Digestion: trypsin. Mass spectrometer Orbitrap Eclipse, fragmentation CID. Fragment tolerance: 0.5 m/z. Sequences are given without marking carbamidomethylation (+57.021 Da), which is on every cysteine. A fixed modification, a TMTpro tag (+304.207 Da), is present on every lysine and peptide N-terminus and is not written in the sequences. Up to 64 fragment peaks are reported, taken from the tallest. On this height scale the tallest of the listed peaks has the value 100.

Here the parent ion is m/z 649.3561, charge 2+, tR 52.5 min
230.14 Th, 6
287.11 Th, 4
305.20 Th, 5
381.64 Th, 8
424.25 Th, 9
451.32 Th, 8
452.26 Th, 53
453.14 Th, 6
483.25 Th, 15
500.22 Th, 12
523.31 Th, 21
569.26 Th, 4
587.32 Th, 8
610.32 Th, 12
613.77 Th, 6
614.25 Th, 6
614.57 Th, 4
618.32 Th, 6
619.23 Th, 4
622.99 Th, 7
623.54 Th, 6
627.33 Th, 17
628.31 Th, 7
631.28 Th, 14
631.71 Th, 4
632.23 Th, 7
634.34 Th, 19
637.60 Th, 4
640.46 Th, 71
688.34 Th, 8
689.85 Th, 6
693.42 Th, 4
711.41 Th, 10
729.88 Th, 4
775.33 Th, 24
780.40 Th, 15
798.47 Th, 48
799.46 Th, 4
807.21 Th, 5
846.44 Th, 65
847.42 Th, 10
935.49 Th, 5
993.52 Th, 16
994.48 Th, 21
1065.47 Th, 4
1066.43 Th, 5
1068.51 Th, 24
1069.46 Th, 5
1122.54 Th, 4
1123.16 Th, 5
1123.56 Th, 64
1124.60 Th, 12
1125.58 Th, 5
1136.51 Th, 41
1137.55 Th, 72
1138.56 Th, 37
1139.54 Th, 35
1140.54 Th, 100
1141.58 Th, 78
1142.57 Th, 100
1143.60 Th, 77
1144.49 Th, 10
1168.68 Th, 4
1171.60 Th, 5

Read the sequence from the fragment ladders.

Precursor m/z 649.3561, charge 2+, neutral mass 1296.698 Da.

y ladder as read from the C-terminus, with water plus a proton (19.018) as the base:
y? 500.22: +481.20 = an open gap
y? 587.32: +87.10 = S
y? 688.34: +101.02 = T
y? 775.33: +86.99 = S
y? 846.44: +71.11 = A
From: last y ion; to: whole peptide (MH+); difference: 451.26 = F with the terminal +304.21

Reading from the N-terminal end, the b series starts at a proton (1.007):
b1 452.26: +451.25 = F with the terminal +304.21
b2 523.31: +71.05 = A
b3 610.32: +87.01 = S
b4 711.41: +101.09 = T
b5 798.47: +87.06 = S
b7 994.48: +196.01 = a gap that fits P + V (order open)
b8 1123.56: +129.08 = E
How far from the last b ion to MH+ minus water? 156.13 = R

From these steps alone: FASTS[196.01 Da]ER.

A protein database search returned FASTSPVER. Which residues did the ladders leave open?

PV weighs 196.121, for the gap of 196.01.
The whole peptide comes to 1296.700 Da, against 1296.698 measured.

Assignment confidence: 0.99
Peak labels: 640.46 [p-18^2] | 846.44 [y(8)] | 1123.56 [b(8)] | 452.26 [b(1)] | 798.47 [b(5)] | 775.33 [y(7)] | 994.48 [b(7)] | 523.31 [b(2)] | 483.25 [y(4)-17] | 780.40 [b(5)-18] | 1124.60 [b(8)+i] | 610.32 [b(3)] | 500.22 [y(4)] | 711.41 [b(4)] | 847.42 [y(8)+i] | 424.25 [a(1)] | 587.32 [y(5)] | 688.34 [y(6)] | 453.14 [b(1)+i] | 693.42 [b(4)-18] | 569.26 [y(5)-18] | 799.46 [b(5)+i] | 287.11 [y(2)-17]